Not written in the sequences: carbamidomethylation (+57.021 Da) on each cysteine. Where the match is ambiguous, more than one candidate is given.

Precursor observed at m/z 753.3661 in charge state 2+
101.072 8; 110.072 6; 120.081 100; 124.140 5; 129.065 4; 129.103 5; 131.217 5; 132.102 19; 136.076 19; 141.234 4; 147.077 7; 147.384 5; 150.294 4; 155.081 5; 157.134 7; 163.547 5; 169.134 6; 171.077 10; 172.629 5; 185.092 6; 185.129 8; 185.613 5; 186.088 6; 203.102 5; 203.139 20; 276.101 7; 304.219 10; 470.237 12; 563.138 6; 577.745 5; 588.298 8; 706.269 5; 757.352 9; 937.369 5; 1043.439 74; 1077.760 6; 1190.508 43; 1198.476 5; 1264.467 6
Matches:
- RTPDGTENGDFLAL	strong, 90%
Monoisotopic mass: 1504.7158 Da | Explained intensity: 59% | Bond coverage: 6 of 13 | Source protein: Hexokinase-1 (HK1, P19367) | Measured neutral mass: 1504.718 Da | Specificity: one end was not made by the enzyme
Fragment matches:
| m/z | ion |
|---|---|
| 120.08 | imm(F) |
| 132.10 | y(1) |
| 185.13 | y(2)-H2O |
| 203.14 | y(2) |
| 470.24 | b(4) |
| 757.35 | b(7) |
| 1043.44 | b(10) |
| 1190.51 | b(11) |

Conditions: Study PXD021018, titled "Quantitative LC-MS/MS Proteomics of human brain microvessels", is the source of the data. Organism: Homo sapiens. Experimental condition: material: brain microvessels; extract: tryptic peptides (FASP). Protease used: trypsin. Fragment spectra were generated by HCD and measured on Q Exactive HF.